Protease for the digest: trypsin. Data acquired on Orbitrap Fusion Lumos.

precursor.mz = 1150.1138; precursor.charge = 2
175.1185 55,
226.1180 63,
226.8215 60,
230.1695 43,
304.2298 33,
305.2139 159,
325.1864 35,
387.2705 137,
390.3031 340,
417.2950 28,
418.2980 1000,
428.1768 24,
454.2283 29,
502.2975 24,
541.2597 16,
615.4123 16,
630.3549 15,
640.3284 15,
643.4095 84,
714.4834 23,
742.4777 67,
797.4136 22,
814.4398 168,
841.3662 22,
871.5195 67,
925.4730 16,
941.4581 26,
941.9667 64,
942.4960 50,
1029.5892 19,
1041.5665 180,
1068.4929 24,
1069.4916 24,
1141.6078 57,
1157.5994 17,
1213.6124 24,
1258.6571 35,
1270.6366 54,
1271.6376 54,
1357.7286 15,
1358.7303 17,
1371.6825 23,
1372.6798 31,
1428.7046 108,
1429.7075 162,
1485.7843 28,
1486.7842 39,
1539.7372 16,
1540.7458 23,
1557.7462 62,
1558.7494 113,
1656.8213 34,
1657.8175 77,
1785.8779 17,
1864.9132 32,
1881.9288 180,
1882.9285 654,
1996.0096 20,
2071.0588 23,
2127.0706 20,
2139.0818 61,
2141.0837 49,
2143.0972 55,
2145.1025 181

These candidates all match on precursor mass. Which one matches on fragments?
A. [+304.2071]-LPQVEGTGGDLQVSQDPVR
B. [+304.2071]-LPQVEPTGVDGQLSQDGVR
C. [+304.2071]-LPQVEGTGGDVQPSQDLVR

Answer: C
Looking at matched b and y ions, we get 16 for A, 10 for B and 23 for C.

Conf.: high, 99%
Peak assignments: 175.12 y1 +R | 387.27 y3 +LV | 502.30 y4 +D | 630.35 y5 +Q | 814.44 y7 +PS | 942.50 y8 +Q | 1041.57 y9 +V | 1213.61 y11 +GD | 1270.64 y12 +G | 1371.68 y13 +T | 1428.70 y14 +G | 1557.75 y15 +E | 1656.82 y16 +V | 1881.93 y18 +PQ | 941.46 y18 2+ | 418.30 b1 +[+304.2071]-L | 643.41 b3 +PQ | 742.48 b4 +V | 871.52 b5 +E | 1029.59 b7 +GT | 1258.66 b10 +GGD | 1357.73 b11 +V | 1485.78 b12 +Q | 797.41 y7-NH3 | 925.47 y8-NH3 | 1539.74 y15-H2O | 1864.91 y18-NH3 | 390.30 a1 | 615.41 a3 | 714.48 a4 | 1141.61 precursor-NH3 2+ | 226.12 int(PQ) | 325.19 int(PQV) | 428.18 int(PSQD) | 454.23 int(PQVE) | 541.26 int(PSQDL) | 640.33 int(PSQDLV) | 305.21 whole tag | 1271.64 y12 M+1 | 1358.73 b11 M+1 | 1372.68 y13 M+1 | 1429.71 y14 M+1 | 1486.78 b12 M+1 | 1540.75 y15-H2O M+1 | 1558.75 y15 M+1